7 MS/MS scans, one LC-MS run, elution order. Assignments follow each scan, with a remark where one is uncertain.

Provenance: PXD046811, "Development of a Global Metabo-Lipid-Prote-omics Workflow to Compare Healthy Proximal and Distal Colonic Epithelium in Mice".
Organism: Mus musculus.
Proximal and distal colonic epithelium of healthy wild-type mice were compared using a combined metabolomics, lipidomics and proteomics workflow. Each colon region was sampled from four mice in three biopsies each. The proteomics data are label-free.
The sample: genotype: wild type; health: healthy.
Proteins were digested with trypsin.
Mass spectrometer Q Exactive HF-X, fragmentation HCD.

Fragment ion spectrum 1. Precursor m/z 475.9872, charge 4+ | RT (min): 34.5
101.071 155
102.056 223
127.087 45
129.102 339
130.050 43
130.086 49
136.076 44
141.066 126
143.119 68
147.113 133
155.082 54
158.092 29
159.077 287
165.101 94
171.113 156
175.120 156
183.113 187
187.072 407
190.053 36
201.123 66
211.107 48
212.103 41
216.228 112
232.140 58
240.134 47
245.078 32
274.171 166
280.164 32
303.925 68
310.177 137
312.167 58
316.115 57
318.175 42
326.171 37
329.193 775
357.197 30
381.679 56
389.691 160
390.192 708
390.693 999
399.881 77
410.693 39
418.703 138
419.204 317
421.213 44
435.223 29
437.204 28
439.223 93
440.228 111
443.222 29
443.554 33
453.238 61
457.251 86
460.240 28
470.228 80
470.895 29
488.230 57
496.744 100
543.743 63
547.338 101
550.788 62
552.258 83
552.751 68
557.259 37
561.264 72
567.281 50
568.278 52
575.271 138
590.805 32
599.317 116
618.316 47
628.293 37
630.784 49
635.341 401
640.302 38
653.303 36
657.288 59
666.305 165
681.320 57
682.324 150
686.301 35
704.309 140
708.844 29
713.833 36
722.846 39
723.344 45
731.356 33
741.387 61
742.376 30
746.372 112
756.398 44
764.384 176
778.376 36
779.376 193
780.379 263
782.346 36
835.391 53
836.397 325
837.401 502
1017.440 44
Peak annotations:
y1 175.120
y2 232.140
y3 329.193
y3^2 165.101
y4 457.251
y7 756.398
y10^2 550.788
y11^2 599.317
y11^3 399.881
y15^2 836.397
y15^4 418.703
b4 460.240
b5 575.271
b6 704.309
b9 1017.440
b11^2 630.784
b12^2 666.305
b13^2 722.846
b15^2 835.391
y1-17 158.092
y3-17 312.167
y4-17 440.228
y11-17^2 590.805
b6-18 686.301
b13-18^2 713.833
internal-PSEKD 557.259
internal-PSEKDA 628.293
imm. Q 101.071
imm. E 102.056
b13^2 13C 723.344
Candidate: KTTEDEPSEKDALQPGR
Match confidence: 0.99
Could also be: n/a
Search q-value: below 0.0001

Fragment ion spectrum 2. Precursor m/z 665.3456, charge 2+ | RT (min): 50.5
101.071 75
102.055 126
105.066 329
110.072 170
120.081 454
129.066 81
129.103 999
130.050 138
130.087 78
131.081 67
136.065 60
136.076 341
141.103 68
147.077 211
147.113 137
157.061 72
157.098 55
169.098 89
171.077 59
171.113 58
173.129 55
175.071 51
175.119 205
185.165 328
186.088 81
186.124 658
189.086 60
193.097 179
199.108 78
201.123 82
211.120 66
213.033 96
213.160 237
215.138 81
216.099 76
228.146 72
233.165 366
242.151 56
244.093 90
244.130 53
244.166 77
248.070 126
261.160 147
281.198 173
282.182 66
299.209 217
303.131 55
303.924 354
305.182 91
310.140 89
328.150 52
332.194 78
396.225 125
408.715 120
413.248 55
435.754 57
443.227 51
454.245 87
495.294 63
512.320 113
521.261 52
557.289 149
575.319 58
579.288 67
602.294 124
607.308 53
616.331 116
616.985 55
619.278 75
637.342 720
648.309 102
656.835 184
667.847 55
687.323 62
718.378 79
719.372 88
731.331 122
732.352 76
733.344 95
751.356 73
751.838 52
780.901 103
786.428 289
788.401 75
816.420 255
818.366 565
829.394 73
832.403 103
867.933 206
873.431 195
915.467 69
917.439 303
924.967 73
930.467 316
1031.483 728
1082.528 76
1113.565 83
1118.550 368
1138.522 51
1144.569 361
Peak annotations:
y1 175.119
y4 602.294
y5 731.331
y6 818.366
y7 917.439
y8 1031.483
y9 1144.569
b2 186.124
b3 299.209
b4 413.248
b5 512.320
b2-17 169.098
b3-18 281.198
b3-17 282.182
b4-17 396.225
b5-17 495.294
p-17^2 656.835
imm. E 102.055
imm. Y 136.076
Candidate: GKINVSEYTYR
Match confidence: 0.99
Could also be: n/a
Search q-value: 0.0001

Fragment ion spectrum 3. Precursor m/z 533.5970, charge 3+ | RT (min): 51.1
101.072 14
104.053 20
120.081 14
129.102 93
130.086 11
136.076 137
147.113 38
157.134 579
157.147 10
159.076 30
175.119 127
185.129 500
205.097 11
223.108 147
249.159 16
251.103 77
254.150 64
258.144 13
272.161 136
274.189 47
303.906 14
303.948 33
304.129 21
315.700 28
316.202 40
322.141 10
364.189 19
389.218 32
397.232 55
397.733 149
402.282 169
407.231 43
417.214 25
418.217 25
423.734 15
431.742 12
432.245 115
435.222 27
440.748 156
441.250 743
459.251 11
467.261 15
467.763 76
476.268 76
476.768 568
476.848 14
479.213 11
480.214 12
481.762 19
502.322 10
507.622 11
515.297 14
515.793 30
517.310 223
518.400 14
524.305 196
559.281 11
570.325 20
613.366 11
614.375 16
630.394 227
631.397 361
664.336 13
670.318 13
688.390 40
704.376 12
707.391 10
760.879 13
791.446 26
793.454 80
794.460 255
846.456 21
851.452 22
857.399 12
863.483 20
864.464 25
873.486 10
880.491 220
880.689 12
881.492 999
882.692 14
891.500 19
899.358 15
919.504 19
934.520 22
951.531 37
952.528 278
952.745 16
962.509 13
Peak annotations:
y1 175.119
y6 793.454
y6^2 397.232
y7 880.491
y7^2 440.748
y7-18^2 431.742
imm. Q 101.072
imm. M 104.053
Candidate: M(+15.99)KGEQESHRDPLR
Match confidence: 0.75
Could also be: n/a

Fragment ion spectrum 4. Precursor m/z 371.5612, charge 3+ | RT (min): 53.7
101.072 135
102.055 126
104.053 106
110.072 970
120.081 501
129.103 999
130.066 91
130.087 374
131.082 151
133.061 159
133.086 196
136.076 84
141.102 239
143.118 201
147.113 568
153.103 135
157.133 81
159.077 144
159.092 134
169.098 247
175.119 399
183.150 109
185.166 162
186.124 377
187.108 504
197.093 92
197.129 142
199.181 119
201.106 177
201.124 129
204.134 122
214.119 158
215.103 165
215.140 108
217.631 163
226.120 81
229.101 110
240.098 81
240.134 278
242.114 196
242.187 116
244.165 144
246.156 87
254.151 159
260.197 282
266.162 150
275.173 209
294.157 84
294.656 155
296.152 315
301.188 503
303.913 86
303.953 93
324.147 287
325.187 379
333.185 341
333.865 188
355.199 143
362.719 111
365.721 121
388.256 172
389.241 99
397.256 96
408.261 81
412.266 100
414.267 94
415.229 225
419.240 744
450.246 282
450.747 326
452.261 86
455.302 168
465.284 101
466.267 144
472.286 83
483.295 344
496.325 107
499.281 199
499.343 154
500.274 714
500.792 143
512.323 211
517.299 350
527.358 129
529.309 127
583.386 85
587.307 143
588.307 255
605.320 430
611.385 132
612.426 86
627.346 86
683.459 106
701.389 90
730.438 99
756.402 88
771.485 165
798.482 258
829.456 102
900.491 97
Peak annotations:
y1 147.113
y2 260.197
y3 389.241
y4 517.299
b2 242.187
b5 483.295
b7^2 362.719
y1-18 129.103
y1-17 130.087
y4-17 500.274
b4-18 408.261
b5-18 465.284
b5-17 466.267
a5 455.302
imm. Q 101.072
imm. E 102.055
Candidate: KIPSGLQELK
Match confidence: 0.99
Could also be: n/a
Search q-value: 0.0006

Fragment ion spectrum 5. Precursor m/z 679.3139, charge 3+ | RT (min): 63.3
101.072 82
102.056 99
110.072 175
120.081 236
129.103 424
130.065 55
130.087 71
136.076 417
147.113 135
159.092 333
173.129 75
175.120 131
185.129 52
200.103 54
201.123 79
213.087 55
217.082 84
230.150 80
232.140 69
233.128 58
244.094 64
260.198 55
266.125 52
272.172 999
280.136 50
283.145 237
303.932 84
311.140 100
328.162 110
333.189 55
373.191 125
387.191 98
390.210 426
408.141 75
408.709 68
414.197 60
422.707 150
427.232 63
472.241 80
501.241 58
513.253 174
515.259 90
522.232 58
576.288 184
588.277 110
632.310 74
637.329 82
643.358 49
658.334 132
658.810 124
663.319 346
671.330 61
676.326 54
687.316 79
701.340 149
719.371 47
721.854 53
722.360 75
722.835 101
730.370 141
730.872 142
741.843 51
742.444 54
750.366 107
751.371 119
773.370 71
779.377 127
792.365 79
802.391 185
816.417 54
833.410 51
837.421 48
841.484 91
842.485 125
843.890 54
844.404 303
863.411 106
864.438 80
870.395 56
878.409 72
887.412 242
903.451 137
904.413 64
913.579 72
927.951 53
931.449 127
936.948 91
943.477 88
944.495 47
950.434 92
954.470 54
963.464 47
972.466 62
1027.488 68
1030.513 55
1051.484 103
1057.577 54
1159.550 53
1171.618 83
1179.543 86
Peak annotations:
y1 175.120
y2 272.172
y4 515.259
y5 701.340
y6 802.391
y7 903.451
y14^2 863.411
y15^2 936.948
b2 311.140
b7 904.413
y15-18^2 927.951
a2 283.145
imm. Q 101.072
imm. H 110.072
imm. F 120.081
imm. Y 136.076
imm. W 159.092
Candidate: YFLNHNDQTTTWQDPR
Match confidence: 0.90
Could also be: n/a
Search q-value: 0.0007
Probable co-eluting peptide: NNRQPYAVSELAGHQTSAESWGTGR (4+, m/z 679.83): y2 232.140, y3 333.189, y4 390.210, b4 513.253, y5 576.288, b6 773.370, y7 792.365, b8 943.477, y9 950.434, b9 1030.513, y10 1051.484, b10 1159.550, y11 1179.543

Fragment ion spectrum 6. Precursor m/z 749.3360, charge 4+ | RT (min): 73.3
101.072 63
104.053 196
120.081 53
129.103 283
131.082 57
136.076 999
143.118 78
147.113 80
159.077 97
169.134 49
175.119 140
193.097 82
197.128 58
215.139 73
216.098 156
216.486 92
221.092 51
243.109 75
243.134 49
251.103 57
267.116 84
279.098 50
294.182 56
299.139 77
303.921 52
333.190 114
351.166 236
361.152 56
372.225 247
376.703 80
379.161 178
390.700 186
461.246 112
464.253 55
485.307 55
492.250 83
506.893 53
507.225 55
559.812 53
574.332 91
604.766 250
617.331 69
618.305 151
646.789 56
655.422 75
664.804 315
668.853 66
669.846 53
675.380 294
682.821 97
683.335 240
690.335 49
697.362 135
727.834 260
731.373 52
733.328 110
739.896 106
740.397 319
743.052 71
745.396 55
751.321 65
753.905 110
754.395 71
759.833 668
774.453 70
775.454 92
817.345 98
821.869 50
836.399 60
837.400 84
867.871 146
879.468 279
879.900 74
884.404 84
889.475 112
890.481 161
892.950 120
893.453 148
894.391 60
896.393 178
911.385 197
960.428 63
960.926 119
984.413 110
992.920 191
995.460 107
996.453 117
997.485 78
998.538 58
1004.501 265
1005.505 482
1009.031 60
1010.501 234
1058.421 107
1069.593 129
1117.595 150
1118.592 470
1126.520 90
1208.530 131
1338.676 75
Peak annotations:
y1 175.119
y5 690.335
y6 837.400
y10^2 646.789
y12^2 759.833
y12^3 506.893
y13^2 817.345
y14^2 867.871
y15^2 911.385
y16^2 992.920
b5 683.335
b6^2 390.700
b7 879.468
b8 1010.501
y12-64^2 727.834
y12-17^2 751.321
y16-17^2 984.413
imm. Q 101.072
imm. M 104.053
imm. F 120.081
imm. Y 136.076
y12^3 13C 507.225
Candidate: YKVEYPVMYSTDPENGHM(+15.99)FNC(+57.02)IQR
Match confidence: 0.99
Could also be: n/a
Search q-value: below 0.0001

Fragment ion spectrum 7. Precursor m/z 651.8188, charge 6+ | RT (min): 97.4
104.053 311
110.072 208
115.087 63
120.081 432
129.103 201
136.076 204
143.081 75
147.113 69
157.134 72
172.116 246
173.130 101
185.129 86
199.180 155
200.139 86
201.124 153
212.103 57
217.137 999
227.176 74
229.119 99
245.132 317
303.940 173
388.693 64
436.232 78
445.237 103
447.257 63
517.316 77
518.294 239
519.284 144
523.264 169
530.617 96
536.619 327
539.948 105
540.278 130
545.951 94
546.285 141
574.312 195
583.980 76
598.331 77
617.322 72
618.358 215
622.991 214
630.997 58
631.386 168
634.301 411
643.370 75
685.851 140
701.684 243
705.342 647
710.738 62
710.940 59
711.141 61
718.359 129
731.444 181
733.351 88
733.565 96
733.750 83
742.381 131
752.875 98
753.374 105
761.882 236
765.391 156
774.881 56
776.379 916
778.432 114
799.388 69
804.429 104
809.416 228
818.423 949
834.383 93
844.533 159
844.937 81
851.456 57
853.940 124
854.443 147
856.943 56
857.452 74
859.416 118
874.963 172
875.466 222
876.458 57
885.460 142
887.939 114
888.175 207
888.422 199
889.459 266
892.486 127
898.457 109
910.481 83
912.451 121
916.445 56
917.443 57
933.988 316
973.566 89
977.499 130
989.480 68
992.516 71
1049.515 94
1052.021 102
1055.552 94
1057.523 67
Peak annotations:
y4 436.232
y5 523.264
y7 765.391
y8 912.451
y9 1049.515
y11^2 617.322
y12^2 685.851
y13^2 742.381
y16^2 856.943
y17^2 885.460
y18^2 933.988
y18^3 622.991
y19^2 977.499
y20^2 1057.523
y20^3 705.342
y22^3 776.379
b2 245.132
y6-18 634.301
y17-18^2 876.458
b16-18^2 887.939
b16-17^2 888.422
a2 217.137
internal-PGG 212.103
imm. M 104.053
imm. H 110.072
imm. F 120.081
y16^2 13C 857.452
Candidate: MLLDSEDHPGQLKDNVC(+57.02)SPGGATIHALHFLESGGFR
Match confidence: 0.90
Could also be: n/a
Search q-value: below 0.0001